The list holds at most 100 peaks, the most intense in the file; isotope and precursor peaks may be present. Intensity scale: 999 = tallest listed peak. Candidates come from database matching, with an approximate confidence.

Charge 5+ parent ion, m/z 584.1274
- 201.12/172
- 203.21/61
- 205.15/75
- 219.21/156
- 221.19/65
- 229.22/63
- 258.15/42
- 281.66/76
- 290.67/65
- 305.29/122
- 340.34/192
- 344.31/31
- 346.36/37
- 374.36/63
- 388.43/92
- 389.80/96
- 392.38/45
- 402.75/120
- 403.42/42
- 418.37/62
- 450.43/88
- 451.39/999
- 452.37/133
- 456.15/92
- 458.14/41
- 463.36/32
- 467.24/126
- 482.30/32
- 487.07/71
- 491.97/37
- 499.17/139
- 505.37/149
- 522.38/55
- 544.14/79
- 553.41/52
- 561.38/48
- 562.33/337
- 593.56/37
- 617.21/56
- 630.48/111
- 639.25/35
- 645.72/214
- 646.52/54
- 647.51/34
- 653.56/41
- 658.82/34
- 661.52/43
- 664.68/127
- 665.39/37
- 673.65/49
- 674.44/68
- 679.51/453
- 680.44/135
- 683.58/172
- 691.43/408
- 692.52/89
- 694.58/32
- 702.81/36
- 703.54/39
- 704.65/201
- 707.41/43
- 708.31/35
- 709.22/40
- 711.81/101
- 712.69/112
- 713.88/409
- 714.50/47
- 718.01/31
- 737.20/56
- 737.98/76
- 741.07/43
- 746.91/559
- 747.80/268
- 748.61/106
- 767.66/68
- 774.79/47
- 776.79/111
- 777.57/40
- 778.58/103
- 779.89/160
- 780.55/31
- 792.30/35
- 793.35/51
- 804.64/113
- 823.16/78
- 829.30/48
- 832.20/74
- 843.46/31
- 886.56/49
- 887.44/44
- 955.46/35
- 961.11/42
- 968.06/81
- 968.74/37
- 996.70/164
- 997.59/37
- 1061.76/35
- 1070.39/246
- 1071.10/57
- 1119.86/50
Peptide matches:
1. (itraq8)-SLADIEK(itraq8)EYNYGFVVEK(itraq8)	0.99
Modifications: an iTRAQ 8-plex tag on the N-terminus, an iTRAQ 8-plex tag on K7 and an iTRAQ 8-plex tag on K17; Formula: C113[13C]21H210N29[15N]3O39; Monoisotopic mass: 2915.6049 Da; Mass error: -1.5 ppm; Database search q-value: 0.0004
Peak assignments: y3^2 at 340.34; y4^2 at 389.80; b1 at 392.38; b5^2 at 402.75; y1 at 451.39; y1 M+1 at 452.37; b2 at 505.37; y8^2 at 630.48; y3-18 at 661.52; y3 at 679.51; y3 M+1 at 680.44; b7^2 at 683.58; b4 at 691.43; b4 M+1 at 692.52; y9^2 at 711.81; y10^2 at 776.79; y4 at 778.58; b5 at 804.64; b10^2 at 886.56; b11^2 at 968.06; b12^2 at 996.70; b13^2 at 1070.39

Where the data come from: The specimen is from Rattus rattus. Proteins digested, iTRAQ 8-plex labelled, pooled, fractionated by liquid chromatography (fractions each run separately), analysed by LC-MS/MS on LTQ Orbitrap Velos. Conditions of this sample: material: INS-1E insulinoma cells; strain: INS-1E. The peptides come from proteins digested with trypsin. Setup: LTQ Orbitrap Velos, CID. Fragments were measured at unit resolution, so match them within 0.5 m/z.